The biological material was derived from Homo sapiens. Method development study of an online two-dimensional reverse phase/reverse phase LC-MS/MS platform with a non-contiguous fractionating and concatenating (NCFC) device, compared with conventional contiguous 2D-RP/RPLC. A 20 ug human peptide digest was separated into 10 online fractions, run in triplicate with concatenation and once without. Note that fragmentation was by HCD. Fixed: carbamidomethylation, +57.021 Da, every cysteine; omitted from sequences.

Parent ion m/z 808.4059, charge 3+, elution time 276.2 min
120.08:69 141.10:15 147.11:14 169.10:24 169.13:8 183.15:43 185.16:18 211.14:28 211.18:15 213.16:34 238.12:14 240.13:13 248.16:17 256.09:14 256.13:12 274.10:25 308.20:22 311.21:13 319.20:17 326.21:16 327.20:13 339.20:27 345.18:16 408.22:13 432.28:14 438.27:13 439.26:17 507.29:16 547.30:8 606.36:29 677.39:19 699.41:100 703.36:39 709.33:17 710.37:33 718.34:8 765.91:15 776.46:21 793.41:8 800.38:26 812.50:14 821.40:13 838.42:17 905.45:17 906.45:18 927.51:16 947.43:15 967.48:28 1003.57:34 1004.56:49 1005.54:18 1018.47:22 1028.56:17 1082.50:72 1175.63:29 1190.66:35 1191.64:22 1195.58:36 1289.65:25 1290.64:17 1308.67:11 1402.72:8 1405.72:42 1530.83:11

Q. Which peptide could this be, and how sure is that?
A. ASDVLENAFAPLLDEQYDLATK (almost certain)

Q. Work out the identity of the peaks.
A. 1082.50 is y_9, 120.08 is imm(F), 1405.72 is y_12, 703.36 is y_12²⁺, 1195.58 is y_10, 710.37 is y_6, 967.48 is y_8, 800.38 is b_8, 274.10 is b_3, 1018.47 is b_10, 319.20 is y_3, 1290.64 is y_11-H2O, 248.16 is y_2, 838.42 is y_7, 439.26 is internal-PLLD, 432.28 is y_4, 256.09 is b_3-H2O, 147.11 is y_1, 821.40 is y_7-NH3, 1308.67 is y_11, 547.30 is y_5

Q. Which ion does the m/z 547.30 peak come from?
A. mz=547.30; ion=y_5; description=the last 5 residues (DLATK), charge 1+

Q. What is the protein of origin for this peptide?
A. Golgi phosphoprotein 3 (GOLPH3, Q9H4A6), residues 245 to 266.